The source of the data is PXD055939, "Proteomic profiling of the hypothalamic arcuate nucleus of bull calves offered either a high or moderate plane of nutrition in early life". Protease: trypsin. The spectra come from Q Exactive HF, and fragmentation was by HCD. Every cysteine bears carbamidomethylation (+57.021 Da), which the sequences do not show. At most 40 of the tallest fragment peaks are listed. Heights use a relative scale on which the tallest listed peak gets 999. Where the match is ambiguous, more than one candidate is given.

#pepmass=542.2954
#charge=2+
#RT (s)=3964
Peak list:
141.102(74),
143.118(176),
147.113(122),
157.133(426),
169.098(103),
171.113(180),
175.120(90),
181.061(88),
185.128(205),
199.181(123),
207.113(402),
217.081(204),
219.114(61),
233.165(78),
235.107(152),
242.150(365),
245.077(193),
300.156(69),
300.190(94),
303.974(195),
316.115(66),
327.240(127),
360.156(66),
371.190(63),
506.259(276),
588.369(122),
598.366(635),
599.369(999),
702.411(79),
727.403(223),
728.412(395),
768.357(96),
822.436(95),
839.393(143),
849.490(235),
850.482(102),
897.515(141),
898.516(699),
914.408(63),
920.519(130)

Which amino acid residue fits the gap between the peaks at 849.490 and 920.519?
The match is alanine (A): gap 71.029, residue mass 71.037.

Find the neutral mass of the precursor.
The neutral mass is 1082.576 Da, from (m/z − 1.00728) × 2.

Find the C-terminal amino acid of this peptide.
Lysine, written K.

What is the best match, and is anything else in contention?
* YAFNSLQLK (prob. 0.99)

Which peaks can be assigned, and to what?
147.113 y1, 588.369 y5, 702.411 y6, 849.490 y7, 920.519 y8, 235.107 b2, 207.113 a2
Probable co-eluting peptide: DEAFDPFDK, charge 2, m/z 542.23; its peaks: 245.077 b2, 316.115 b3, 506.259 y4, 768.357 y6, 839.393 y7